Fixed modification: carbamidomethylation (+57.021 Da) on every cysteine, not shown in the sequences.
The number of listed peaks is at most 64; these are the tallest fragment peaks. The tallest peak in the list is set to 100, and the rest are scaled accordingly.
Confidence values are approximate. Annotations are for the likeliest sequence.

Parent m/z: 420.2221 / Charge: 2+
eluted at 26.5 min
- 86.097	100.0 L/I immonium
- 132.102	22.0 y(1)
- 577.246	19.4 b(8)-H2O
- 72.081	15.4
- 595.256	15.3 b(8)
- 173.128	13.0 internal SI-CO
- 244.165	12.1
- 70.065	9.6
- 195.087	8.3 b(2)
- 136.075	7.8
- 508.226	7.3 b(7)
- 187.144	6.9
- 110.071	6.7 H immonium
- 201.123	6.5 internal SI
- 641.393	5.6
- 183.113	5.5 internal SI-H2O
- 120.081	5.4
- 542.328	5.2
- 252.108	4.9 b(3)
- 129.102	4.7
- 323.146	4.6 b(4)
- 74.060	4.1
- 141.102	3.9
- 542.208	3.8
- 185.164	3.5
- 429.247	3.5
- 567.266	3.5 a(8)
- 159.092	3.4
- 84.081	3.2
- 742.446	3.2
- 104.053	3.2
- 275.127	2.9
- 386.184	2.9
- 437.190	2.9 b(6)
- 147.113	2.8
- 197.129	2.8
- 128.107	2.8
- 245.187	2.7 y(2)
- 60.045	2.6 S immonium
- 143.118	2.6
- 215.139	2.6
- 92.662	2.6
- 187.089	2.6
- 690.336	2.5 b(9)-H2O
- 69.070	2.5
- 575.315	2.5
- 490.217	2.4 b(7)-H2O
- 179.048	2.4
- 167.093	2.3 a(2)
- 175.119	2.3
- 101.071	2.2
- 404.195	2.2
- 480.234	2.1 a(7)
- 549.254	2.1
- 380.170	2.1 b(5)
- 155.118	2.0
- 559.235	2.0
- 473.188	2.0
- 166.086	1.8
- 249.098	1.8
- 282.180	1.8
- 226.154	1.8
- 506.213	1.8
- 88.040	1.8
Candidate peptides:
1. GHGAGGASIL [99%]
Modified residues: none | Theoretical neutral mass: 838.4297 Da | Error: -0.1 ppm

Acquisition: The sample is from Homo sapiens. Sample details: material: saliva. The protein sample was treated with trypsin for digestion. The peptide ions were fragmented by HCD; the mass spectrometer was Q Exactive.